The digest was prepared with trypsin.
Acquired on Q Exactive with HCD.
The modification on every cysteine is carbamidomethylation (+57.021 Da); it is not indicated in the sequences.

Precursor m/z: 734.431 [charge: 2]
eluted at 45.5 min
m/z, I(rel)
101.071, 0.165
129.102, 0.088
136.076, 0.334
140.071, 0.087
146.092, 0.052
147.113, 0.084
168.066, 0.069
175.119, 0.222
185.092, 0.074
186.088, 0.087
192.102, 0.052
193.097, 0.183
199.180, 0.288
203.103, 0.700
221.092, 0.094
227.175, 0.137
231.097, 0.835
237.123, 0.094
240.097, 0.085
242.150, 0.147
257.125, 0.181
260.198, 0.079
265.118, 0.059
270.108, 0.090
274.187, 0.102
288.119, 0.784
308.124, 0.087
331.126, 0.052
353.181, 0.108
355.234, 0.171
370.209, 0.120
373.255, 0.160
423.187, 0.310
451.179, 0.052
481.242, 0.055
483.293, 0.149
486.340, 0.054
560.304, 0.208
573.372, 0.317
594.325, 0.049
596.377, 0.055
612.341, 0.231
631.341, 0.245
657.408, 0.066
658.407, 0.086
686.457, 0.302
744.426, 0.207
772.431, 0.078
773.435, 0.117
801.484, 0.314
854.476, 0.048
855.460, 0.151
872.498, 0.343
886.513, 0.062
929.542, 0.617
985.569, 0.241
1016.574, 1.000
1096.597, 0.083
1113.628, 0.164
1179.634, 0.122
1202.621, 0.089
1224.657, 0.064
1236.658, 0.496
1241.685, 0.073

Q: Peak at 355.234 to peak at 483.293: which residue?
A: Gap 128.059: glutamine (Q), residue mass 128.059.

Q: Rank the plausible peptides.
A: LLQQIQLAGNEIK (very strong)

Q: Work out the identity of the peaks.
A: 147.113 y1, 260.198 y2, 560.304 y5, 631.341 y6, 744.426 y7, 985.569 y9, 1113.628 y10, 1241.685 y11, 227.175 b2, 355.234 b3, 483.293 b4, 596.377 b5, 129.102 y1-H2O, 854.476 y8-H2O, 855.460 y8-NH3, 1096.597 y10-NH3, 1224.657 y11-NH3, 612.341 y11-H2O^2+, 199.180 a2, 242.150 int LAG, 370.209 int LQQ, 101.071 immonium Q
Looks chimeric with: TEGYSGADISIVVR, charge 2, m/z 733.88; its peaks: 175.119 y1, 231.097 b2, 274.187 y2, 288.119 b3, 373.255 y3, 486.340 y4, 573.372 y5, 686.457 y6, 801.484 y7, 929.542 y9, 1016.574 y10, 1179.634 y11, 1236.658 y12